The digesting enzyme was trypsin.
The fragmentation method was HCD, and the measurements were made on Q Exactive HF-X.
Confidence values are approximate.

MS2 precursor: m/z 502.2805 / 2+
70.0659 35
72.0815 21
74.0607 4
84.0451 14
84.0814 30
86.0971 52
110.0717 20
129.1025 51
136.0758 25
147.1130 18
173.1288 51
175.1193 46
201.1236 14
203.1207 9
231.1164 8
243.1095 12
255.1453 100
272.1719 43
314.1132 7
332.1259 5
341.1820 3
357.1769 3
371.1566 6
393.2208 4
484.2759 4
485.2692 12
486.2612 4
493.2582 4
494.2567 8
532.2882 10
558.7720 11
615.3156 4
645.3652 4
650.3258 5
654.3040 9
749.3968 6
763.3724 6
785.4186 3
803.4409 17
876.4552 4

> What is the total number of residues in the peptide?
Length: 9 residues.

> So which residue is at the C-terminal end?
Arginine [R].

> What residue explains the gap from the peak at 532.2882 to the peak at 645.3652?
The interval measures 113.0770 and matches leucine or isoleucine (L/I), residue mass 113.0841.

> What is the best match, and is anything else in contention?
SLGTIQQTR
Certainty: 0.98

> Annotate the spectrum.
[(86.10, "imm L/I"), (173.13, "a2"), (175.12, "y1"), (803.44, "y7"), (84.05, "imm Q-NH3"), (201.12, "b2"), (532.29, "y4"), (645.37, "y5"), (393.22, "y7-H2O^2+"), (74.06, "imm T"), (785.42, "y7-H2O"), (341.18, "b4-H2O")]

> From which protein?
HEAT repeat-containing protein 1 (Heatr1, G3X9B1), residues 1173 to 1181.

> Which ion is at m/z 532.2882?
The ion y4 accounts for m/z 532.2882: the last 4 residues (QQTR), charge 1+.

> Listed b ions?
b2.

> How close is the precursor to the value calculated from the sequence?
The deviation from the calculated m/z of 502.2802 is +0.6 ppm.